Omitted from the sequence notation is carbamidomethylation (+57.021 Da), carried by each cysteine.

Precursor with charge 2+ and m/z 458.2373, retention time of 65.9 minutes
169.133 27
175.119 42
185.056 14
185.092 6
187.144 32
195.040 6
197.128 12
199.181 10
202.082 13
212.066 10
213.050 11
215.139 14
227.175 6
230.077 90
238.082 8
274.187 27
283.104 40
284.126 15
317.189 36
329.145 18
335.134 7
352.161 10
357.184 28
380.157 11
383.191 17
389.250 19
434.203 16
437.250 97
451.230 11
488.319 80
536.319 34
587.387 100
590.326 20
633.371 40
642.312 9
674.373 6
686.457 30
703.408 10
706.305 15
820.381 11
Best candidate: (pyro)-QGNPVYVR - 0.99
Calculated monoisotopic mass: 914.4610 Da | Bond coverage: 5 of 7 | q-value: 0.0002 | Organism: Aquifex aeolicus | Measured neutral mass: 914.460 Da | Order not fixed by the main ion series: Q1-N3
Matched peaks:
m/z 437.250: y3
m/z 175.119: y1
m/z 633.371: y5
m/z 283.104: b3
m/z 317.189: y5++
m/z 536.319: y4
m/z 274.187: y2
m/z 380.157: b4
m/z 352.161: a4
Apparently also in the isolation window: DNVVVTIR/2 at m/z 458.27, with b2 230.077, b3 329.145, y3 389.250, y4 488.319, y5 587.387, y6 686.457

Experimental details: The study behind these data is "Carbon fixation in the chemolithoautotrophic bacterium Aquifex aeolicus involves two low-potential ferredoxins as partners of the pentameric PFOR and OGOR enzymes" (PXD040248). Sample: Aquifex aeolicus. Sample details: strain: VF5; material: cells; medium: SME mineral medium with thiosulfate under H2/CO2; time: late exponential phase; extract: total protein extract (5% SDS), S-Trap digestion. Protein cleavage by trypsin. Acquisition details: instrument Q Exactive, fragmentation HCD.